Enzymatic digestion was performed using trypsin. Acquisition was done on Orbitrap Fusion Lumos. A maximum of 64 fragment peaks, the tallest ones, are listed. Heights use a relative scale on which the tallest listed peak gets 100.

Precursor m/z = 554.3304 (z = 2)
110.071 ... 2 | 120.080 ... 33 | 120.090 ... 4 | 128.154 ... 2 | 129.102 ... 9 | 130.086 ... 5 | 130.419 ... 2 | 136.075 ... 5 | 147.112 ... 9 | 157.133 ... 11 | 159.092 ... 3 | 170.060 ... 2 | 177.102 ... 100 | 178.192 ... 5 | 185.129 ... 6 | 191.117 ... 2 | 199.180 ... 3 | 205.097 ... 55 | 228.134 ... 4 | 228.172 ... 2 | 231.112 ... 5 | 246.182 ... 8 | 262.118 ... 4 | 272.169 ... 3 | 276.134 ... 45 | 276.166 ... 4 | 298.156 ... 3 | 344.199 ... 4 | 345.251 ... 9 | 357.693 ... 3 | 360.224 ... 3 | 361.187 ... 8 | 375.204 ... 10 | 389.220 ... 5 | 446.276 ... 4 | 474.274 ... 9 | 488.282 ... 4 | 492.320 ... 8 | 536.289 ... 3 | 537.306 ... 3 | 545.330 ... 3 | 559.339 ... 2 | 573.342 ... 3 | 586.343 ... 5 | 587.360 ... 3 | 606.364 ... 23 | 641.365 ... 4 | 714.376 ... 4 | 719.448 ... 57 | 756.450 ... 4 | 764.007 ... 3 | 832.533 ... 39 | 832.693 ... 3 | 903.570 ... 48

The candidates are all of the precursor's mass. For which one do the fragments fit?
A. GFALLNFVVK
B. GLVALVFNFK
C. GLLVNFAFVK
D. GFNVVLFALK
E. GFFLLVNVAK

Selected: A, GFALLNFVVK. The counts of b and y ions that match are 12 for A, 1 for B, 2 for C, 3 for D and 3 for E.

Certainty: 0.99
Assignments: [(147.112, "y1"), (246.182, "y2"), (345.251, "y3"), (492.320, "y4"), (606.364, "y5"), (719.448, "y6"), (360.224, "y6++"), (832.533, "y7"), (903.570, "y8"), (205.097, "b2"), (276.134, "b3"), (389.220, "b4"), (129.102, "y1-H2O"), (130.086, "y1-NH3"), (228.172, "y2-H2O"), (177.102, "a2"), (545.330, "precursor-H2O++"), (157.133, "int(AL-CO)"), (185.129, "int(AL)"), (228.134, "int(LN)"), (262.118, "int(NF)"), (361.187, "int(NFV)"), (375.204, "int(LNF)"), (474.274, "int(LNFV)"), (120.080, "Imm-F")]